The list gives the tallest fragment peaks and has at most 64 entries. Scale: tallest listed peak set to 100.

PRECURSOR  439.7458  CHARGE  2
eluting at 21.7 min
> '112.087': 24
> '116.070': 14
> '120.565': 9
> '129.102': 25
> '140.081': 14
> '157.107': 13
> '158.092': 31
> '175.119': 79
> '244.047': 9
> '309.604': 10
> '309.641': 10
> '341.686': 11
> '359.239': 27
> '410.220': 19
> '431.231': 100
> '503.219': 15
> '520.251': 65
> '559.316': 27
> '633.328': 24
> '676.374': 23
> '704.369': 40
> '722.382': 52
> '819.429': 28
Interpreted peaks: y1 +R = 175.119; y3 +IA = 359.239; y5 +AE = 559.316; y6 +Y = 722.382; b4 = 520.251; b5 +I = 633.328; b6 +A = 704.369; y1-H2O = 157.107; y1-NH3 = 158.092; b4-NH3 = 503.219; a6 = 676.374; p-NH3++ = 431.231; imm. R-NH3 = 112.087
Peptide candidates: {"RYAEIAR": "99%"}
Elemental formula: C38H63N13O11 | Precursor mass error: +0.1 ppm | Share of listed intensity explained: 78% | Bonds covered: 5 of 6 | Protein: Iron-containing alcohol dehydrogenase (GXM18_03900, A0ABX6J7A6) | Order not fixed by the main ion series: A3-E4

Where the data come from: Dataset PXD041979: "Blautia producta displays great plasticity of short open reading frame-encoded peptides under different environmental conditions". Sample species: Blautia producta ATCC 27340 = DSM 2950. Sample details: strain: DSM 2950; genome: CP039126; material: cells; time: exponential phase; medium: YCFA; extract: low-molecular-weight fraction, basic depletion (ACN/TEAB). Cleaved with trypsin. Fragmentation technique: HCD.